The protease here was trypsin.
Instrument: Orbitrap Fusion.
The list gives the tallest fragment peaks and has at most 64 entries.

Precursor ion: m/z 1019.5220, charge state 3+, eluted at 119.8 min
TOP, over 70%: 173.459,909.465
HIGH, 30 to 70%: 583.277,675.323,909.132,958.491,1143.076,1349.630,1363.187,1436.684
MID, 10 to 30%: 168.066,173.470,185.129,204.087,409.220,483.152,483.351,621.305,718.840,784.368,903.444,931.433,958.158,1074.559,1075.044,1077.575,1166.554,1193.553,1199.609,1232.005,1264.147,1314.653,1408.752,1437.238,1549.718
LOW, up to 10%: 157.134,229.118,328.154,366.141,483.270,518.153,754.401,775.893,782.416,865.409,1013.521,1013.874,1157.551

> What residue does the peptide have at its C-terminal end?
Arginine, written R.

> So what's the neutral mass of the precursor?
3055.544 Da, calculated as (m/z − 1.00728) × 3.

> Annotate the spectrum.
409.22 [y3 +FSR] | 621.31 [y5 +PD] | 784.37 [y6 +Y] | 931.43 [y7 +F] | 583.28 [y9^2+ +PH] | 1349.63 [y11 +PS] | 675.32 [y11^2+] | 1436.68 [y12 +S] | 718.84 [y12^2+] | 1549.72 [y13 +I] | 1074.56 [y19^2+] | 1143.08 [y20^2+ +H] | 1199.61 [y21^2+ +I] | 1264.15 [y22^2+ +E] | 1314.65 [y23^2+ +T] | 1363.19 [y24^2+ +P] | 909.13 [y24^3+] | 958.16 [y25^3+ +F] | 185.13 [b2 +AL] | 909.47 [b8] | 1408.75 [b13] | 754.40 [b14^2+ +V] | 157.13 [a2] | 1013.52 [p-H2O^3+] | 1013.87 [p-NH3^3+] | 229.12 [internal-EV] | 328.15 [internal-PTE] | 958.49 [y25^3+ M+1] | 1075.04 [y19^2+ M+1]

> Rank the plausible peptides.
ALFPTEIHSGLLEVISPSPHFYPDFSR (very strong)